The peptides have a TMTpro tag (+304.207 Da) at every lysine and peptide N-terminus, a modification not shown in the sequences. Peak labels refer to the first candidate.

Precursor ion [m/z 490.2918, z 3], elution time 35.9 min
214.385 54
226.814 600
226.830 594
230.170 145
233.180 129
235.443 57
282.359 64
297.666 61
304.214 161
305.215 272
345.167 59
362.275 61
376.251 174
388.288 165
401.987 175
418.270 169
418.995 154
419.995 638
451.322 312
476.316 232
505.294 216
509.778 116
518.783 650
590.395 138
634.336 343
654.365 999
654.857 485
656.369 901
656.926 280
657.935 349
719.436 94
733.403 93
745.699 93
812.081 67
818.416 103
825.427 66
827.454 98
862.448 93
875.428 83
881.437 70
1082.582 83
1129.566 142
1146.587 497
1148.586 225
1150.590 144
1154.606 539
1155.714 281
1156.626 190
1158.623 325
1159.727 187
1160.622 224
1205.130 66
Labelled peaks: y1 (451.322); y2^2 (304.214); y4^2 (418.270); b1 (376.251); b2 (505.294); b3 (634.336); b4 (733.403); b5 (862.448); b6^2 (509.778); y2-NH3 (590.395); y3-NH3 (719.436); tag ion (305.215)
Possible sequences: {"AEEVERK": 0.99}
Formula: C51[13C]14H111N13[15N]4O20
Calculated mass: 1467.8542 Da
Precursor error: -0.5 ppm
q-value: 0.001
From protein: Large ribosomal subunit protein uL13 (rplM, Q6MQH5)
Location: 8-14
Protein's organism: Bdellovibrio bacteriovorus
Observed mass: 1467.854 Da

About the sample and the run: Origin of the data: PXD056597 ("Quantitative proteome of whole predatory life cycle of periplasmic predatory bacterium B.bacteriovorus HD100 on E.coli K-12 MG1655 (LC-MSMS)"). The sample was sourced from Bdellovibrio bacteriovorus HD100. The sample: strain: HD100 and K-12 MG1655; material: cell pellet; genotype: wild type; medium: Ca/HEPES buffer. Proteolysis: trypsin. MS used: Orbitrap Fusion Lumos.